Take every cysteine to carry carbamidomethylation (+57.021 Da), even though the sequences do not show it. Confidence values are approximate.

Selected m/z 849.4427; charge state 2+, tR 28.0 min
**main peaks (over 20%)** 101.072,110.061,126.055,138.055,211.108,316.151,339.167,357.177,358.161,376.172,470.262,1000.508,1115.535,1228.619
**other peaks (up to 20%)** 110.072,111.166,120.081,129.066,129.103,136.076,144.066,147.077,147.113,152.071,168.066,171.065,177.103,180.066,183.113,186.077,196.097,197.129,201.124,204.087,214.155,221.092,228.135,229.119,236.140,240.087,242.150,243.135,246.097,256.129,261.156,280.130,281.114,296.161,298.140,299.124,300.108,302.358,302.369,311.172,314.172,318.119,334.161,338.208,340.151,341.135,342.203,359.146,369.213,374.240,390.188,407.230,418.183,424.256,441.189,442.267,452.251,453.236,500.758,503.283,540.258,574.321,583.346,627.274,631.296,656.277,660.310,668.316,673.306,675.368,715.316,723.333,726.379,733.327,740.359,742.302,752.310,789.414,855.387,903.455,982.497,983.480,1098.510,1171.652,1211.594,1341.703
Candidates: {"EVQILDPNNTAELNK": "confident"}
Modifications: none
Molecular formula: C72H120N20O27
Calculated mass: 1696.8632 Da
Bond coverage: 13 of 14
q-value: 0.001
Measured neutral mass: 1696.871 Da
Interpreted peaks:
mz,ion
1000.51,y(9)
357.18,b(3)
339.17,b(3)-H2O
1228.62,y(11)
1115.54,y(10)
470.26,b(4)
101.07,Imm-Q
211.11,b(2)-H2O
201.12,a(2)
452.25,b(4)-H2O
214.16,int. QI-CO
1341.70,y(12)
229.12,b(2)
242.15,int. QI
261.16,y(2)
983.48,y(9)-NH3
574.32,y(5)
228.14,int. VQ
374.24,y(3)
503.28,y(4)
129.10,y(1)-H2O
583.35,b(5)
789.41,y(7)
675.37,y(6)
442.27,a(4)
726.38,y(13)-H2O++
500.76,y(9)++
340.15,b(3)-NH3
627.27,int. PNNTAE
314.17,int. AEL
982.50,y(9)-H2O
147.11,y(1)
453.24,b(4)-NH3
903.46,y(8)
243.14,int. EL
342.20,int. ILD
1098.51,y(10)-NH3
296.16,int. AEL-H2O
1211.59,y(11)-NH3

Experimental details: The sample analysed here came from Legionella pneumophila. Digestion of the proteins employed trypsin. Spectra were acquired by HCD fragmentation; the instrument was Q Exactive.